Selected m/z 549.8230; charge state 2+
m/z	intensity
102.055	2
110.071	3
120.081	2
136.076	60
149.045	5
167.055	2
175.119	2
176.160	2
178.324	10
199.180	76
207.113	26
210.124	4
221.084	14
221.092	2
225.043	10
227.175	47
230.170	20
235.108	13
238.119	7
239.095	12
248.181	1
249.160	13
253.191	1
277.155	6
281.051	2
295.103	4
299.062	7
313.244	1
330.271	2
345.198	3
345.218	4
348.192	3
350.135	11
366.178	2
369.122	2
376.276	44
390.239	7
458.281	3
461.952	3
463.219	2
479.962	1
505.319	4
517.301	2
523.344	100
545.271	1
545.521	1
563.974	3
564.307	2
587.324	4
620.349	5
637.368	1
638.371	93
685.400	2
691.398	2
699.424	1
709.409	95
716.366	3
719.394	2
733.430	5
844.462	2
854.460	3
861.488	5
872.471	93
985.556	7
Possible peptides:
- ILYADFK[TMT6plex] - 99%
Chemical formula: C51[13C]4H84N9[15N]O13
Calculated mass: 1097.6324 Da
Precursor mass error: -0.9 ppm
Explained intensity: 82%
Backbone bonds with an ion: 6 of 6
Measured neutral mass: 1097.631 Da
What each peak is: 120.08 is Imm-F | 136.08 is Imm-Y | 199.18 is a2 | 207.11 is internal YA-CO | 227.18 is b2 | 230.17 is cleaved tag | 235.11 is internal YA | 249.16 is internal LY-CO | 277.16 is internal LY | 348.19 is internal LYA | 350.14 is internal YAD | 376.28 is y1 | 390.24 is b3 | 463.22 is internal LYAD | 523.34 is y2 | 638.37 is y3 | 691.40 is y4-H2O | 709.41 is y4 | 854.46 is y5-H2O | 872.47 is y5 | 985.56 is y6

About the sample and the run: Species of origin: Mus musculus. Conditions of this sample: strain: C57BL/6J; material: quadriceps muscle; extract: TiO2 phosphopeptide enrichment (acetyl-lysine flow-through); sex: male; mixed groups: young, aged, aged + Corylin, pooled reference. The peptides result from digestion with trypsin. Run on Orbitrap Fusion Lumos.